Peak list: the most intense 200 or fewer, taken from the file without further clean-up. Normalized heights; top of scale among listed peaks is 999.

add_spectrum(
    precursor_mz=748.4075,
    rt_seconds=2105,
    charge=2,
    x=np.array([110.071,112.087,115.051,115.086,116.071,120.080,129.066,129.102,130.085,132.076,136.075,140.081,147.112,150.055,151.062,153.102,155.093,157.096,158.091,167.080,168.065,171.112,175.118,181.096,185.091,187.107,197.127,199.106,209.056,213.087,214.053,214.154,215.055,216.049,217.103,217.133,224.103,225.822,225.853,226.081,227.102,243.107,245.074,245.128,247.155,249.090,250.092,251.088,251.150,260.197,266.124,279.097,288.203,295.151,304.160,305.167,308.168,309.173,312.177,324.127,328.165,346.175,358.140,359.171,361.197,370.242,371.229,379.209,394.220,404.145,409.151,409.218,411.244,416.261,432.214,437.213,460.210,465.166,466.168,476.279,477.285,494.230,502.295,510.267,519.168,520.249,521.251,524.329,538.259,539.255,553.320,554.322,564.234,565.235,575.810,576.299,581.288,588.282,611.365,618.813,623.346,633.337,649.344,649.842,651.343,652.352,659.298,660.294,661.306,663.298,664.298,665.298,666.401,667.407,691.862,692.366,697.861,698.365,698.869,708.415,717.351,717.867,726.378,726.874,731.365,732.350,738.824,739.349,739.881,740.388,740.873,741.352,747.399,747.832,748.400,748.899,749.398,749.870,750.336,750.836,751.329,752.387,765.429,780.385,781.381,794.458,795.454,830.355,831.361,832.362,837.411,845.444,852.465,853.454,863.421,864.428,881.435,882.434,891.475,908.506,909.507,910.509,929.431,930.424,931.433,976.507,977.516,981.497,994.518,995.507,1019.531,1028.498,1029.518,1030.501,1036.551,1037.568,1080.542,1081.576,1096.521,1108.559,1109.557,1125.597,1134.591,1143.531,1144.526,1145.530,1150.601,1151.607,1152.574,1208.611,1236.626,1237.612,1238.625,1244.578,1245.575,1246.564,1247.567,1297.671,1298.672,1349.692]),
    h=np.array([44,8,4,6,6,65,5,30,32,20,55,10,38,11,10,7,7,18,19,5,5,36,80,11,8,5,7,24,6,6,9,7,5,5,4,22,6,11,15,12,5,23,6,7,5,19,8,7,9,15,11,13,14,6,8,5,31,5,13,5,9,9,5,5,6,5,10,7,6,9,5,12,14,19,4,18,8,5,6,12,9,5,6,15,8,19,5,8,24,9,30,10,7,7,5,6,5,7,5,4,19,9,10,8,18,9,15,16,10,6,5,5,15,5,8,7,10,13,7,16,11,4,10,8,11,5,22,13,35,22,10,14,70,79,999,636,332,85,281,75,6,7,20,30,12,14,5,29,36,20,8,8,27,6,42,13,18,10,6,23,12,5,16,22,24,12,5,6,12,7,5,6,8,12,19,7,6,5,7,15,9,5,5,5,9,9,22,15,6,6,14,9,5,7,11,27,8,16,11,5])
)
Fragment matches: [(147.112, "y1"), (260.197, "y2"), (502.295, "y4"), (171.112, "b1"), (308.168, "b2"), (437.213, "b3"), (538.259, "b4"), (651.343, "b5"), (780.385, "b6"), (881.435, "b7"), (994.518, "b8"), (1108.559, "b9"), (1236.626, "b10"), (618.813, "b10++"), (1349.692, "b11"), (129.102, "y1-H2O"), (130.085, "y1-NH3"), (370.242, "y3-H2O"), (371.229, "y3-NH3"), (520.249, "b4-H2O"), (633.337, "b5-H2O"), (863.421, "b7-H2O"), (432.214, "b7-H2O++"), (976.507, "b8-H2O"), (409.218, "a3"), (510.267, "a4"), (623.346, "a5"), (752.387, "a6"), (110.071, "immonium H"), (309.173, "b2 13C"), (521.251, "b4-H2O 13C"), (864.428, "b7-H2O 13C"), (882.434, "b7 13C"), (977.516, "b8-H2O 13C"), (1109.557, "b9 13C")]
Proposed peptide: (cam)-IHETIETINQLK
Confidence: 60%
Next best: IH(cam)ETIETINQLK - 15%; none of these - 25%

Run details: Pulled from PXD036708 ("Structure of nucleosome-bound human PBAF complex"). The sample was prepared from Homo sapiens. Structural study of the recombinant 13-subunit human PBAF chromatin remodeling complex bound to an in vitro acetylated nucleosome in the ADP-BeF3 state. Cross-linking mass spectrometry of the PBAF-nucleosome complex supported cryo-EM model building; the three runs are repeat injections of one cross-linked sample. Recorded for this sample: strain: Expi293F; material: purified recombinant PBAF complex bound to acetylated nucleosome; treatment: DSS cross-linking with ADP-BeF3. The digestion used trypsin. MS2 spectra: HCD, acquired on Q Exactive.